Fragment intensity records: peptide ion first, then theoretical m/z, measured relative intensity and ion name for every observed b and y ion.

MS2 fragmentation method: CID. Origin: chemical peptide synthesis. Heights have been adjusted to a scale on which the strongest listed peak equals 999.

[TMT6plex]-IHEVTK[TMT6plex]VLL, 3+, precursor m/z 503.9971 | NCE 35
245.186 | 111 y2; 305.182 | 666 b3++; 343.254 | 111 b1; 354.716 | 888 b4++;
405.240 | 222 b5++; 451.318 | 999 y6++; 480.313 | 333 b2; 583.869 | 555 b6++;
584.369 | 444 y8++; 609.356 | 222 b3; 633.403 | 666 b7++; 689.945 | 111 b8++;
701.512 | 111 y4; 802.560 | 333 y5

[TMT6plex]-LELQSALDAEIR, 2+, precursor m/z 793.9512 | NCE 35
288.203 | 440 y2; 343.254 | 130 b1; 417.246 | 20 y3; 472.297 | 400 b2;
488.283 | 789 y4; 558.306 | 10 y10++; 585.381 | 210 b3; 603.310 | 80 y5;
713.440 | 290 b4; 716.394 | 60 y6; 787.431 | 20 y7; 800.472 | 90 b5;
871.509 | 220 b6; 874.463 | 210 y8; 984.593 | 200 b7; 1002.521 | 150 y9;
1099.620 | 999 b8; 1115.605 | 280 y10; 1170.657 | 100 b9; 1244.648 | 210 y11;
1299.699 | 400 b10; 1412.783 | 80 b11

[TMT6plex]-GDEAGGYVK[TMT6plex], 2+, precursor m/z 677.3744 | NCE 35
287.192 | 40 b1; 376.276 | 539 y1; 402.219 | 579 b2; 475.344 | 220 y2;
476.769 | 90 y7++; 531.261 | 400 b3; 534.282 | 20 y8++; 602.298 | 320 b4;
638.407 | 240 y3; 659.320 | 999 b5; 695.429 | 120 y4; 716.341 | 220 b6;
752.450 | 350 y5; 823.488 | 410 y6; 879.405 | 350 b7; 952.530 | 470 y7;
978.473 | 340 b8; 1067.557 | 60 y8

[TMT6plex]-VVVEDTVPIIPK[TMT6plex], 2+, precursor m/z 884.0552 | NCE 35
329.239 | 70 b1; 376.276 | 80 y1; 428.307 | 90 b2; 473.328 | 999 y2;
527.375 | 80 b3; 586.413 | 130 y3; 656.418 | 120 b4; 699.497 | 20 y4;
771.445 | 340 b5; 796.549 | 819 y5; 872.493 | 170 b6; 895.618 | 30 y6;
971.561 | 739 b7; 996.665 | 140 y7; 1068.614 | 20 b8; 1111.692 | 60 y8;
1181.698 | 130 b9; 1240.735 | 60 y9; 1294.782 | 240 b10; 1339.803 | 40 y10;
1438.872 | 40 y11

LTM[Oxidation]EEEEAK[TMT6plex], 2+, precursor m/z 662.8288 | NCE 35
353.203 | 10 y4++; 362.174 | 50 b3; 376.276 | 999 y1; 447.313 | 949 y2;
482.245 | 20 y6++; 491.217 | 130 b4; 555.763 | 889 y7++; 576.355 | 679 y3;
606.287 | 160 y8++; 620.260 | 340 b5; 705.398 | 759 y4; 749.302 | 230 b6;
834.441 | 340 y5; 878.345 | 310 b7; 949.382 | 400 b8; 963.483 | 290 y6;
1110.519 | 40 y7

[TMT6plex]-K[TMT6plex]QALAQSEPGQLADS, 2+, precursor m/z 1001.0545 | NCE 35
587.428 | 40 b1; 593.371 | 20 b7++; 657.893 | 240 b8++; 687.331 | 390 y7;
706.419 | 40 b9++; 715.487 | 30 b2; 734.930 | 50 b10++; 786.524 | 50 b3;
798.959 | 460 b11++; 816.373 | 20 y8; 855.501 | 420 b12++; 891.020 | 310 b13++;
899.608 | 150 b4; 903.405 | 20 y9; 948.533 | 999 b14++; 970.645 | 120 b5;
1098.703 | 170 b6; 1102.501 | 20 y11; 1185.736 | 100 b7; 1286.622 | 40 y13;
1314.778 | 799 b8; 1468.852 | 10 b10; 1596.911 | 10 b11

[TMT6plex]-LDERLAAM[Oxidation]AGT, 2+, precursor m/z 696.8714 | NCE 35
343.254 | 70 b1; 428.758 | 20 b5++; 458.281 | 999 b2; 464.277 | 60 b6++;
499.795 | 110 b7++; 573.313 | 170 b8++; 587.324 | 110 b3; 608.831 | 140 b9++;
637.342 | 300 b10++; 650.318 | 20 y7; 743.425 | 40 b4; 806.419 | 90 y8;
856.509 | 20 b5; 927.546 | 50 b6; 935.461 | 679 y9; 998.583 | 50 b7;
1050.488 | 80 y10; 1145.619 | 20 b8

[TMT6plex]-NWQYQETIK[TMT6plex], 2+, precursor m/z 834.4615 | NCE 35
344.213 | 519 b1; 376.276 | 999 y1; 489.360 | 380 y2; 530.292 | 549 b2;
590.407 | 749 y3; 658.351 | 909 b3; 662.859 | 20 y8++; 719.450 | 519 y4;
821.414 | 400 b4; 847.509 | 420 y5; 949.473 | 380 b5; 1010.572 | 869 y6;
1078.516 | 549 b6; 1138.631 | 480 y7; 1179.563 | 410 b7; 1292.647 | 430 b8;
1324.710 | 460 y8

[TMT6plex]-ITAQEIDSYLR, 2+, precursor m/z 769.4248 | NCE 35
343.254 | 140 b1; 444.302 | 80 b2; 451.266 | 20 y3; 515.339 | 70 b3;
538.298 | 999 y4; 643.398 | 120 b4; 653.325 | 40 y5; 772.440 | 60 b5;
885.524 | 80 b6; 895.452 | 50 y7; 1000.551 | 779 b7; 1023.511 | 70 y8;
1087.583 | 50 b8; 1094.548 | 90 y9; 1195.595 | 340 y10; 1250.647 | 50 b9;
1363.731 | 70 b10

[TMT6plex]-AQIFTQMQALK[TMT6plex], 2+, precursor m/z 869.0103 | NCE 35
301.207 | 250 b1; 376.276 | 589 y1; 429.266 | 699 b2; 489.360 | 410 y2;
542.350 | 619 b3; 560.397 | 450 y3; 688.456 | 400 y4; 689.418 | 629 b4;
790.466 | 509 b5; 819.496 | 509 y5; 918.525 | 450 b6; 947.555 | 300 y6;
1048.602 | 709 y7; 1049.565 | 539 b7; 1177.624 | 470 b8; 1195.671 | 999 y8;
1248.661 | 509 b9; 1308.755 | 370 y9; 1361.745 | 500 b10; 1436.813 | 270 y10